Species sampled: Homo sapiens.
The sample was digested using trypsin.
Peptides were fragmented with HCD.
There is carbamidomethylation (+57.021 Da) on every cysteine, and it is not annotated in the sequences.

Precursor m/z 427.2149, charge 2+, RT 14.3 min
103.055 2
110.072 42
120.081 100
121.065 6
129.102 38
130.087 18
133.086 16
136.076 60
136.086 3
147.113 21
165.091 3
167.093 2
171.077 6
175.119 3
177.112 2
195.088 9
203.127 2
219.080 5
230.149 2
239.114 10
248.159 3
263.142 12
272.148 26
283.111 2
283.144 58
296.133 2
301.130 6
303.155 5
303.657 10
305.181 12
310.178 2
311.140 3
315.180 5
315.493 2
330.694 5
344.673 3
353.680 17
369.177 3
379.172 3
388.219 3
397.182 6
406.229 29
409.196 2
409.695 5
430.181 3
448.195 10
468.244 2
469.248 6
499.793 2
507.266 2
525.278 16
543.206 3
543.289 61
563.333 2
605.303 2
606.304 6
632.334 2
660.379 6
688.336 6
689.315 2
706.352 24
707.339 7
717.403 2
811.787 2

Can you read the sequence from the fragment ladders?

The precursor, m/z 427.2149 with charge state 2+, has neutral mass 852.415 Da.

We read the y series from the C-terminus, starting from water plus a proton (19.018):
y1 147.113: +128.095 = K
y2 248.159: +101.046 = T
y3 305.181: +57.022 = G
y4 406.229: +101.048 = T
y5 543.289: +137.060 = H
y6 706.352: +163.063 = Y
Last y ion to MH+: 147.07 = F

b series, read from the N-terminus, starting from a proton (1.007):
b2 311.140: +310.133 = a gap consistent with F + Y
b3 448.195: +137.055 = H

Sequence matched: FYHTGTK (theoretical mass 852.413 Da).

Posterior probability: 99%
Ion assignments: 120.08 [immonium F], 543.29 [y5], 136.08 [immonium Y], 283.14 [a2], 110.07 [immonium H], 129.10 [y1-H2O], 406.23 [y4], 272.15 [y5(2+)], 706.35 [y6], 147.11 [y1], 130.09 [y1-NH3], 353.68 [y6(2+)], 525.28 [y5-H2O], 263.14 [y5-H2O(2+)], 305.18 [y3], 239.11 [HT internal], 448.20 [b3], 397.18 [HTGT internal], 301.13 [YH internal], 688.34 [y6-H2O], 388.22 [y4-H2O], 248.16 [y2], 344.67 [y6-H2O(2+)], 311.14 [b2], 296.13 [HTG internal], 230.15 [y2-H2O]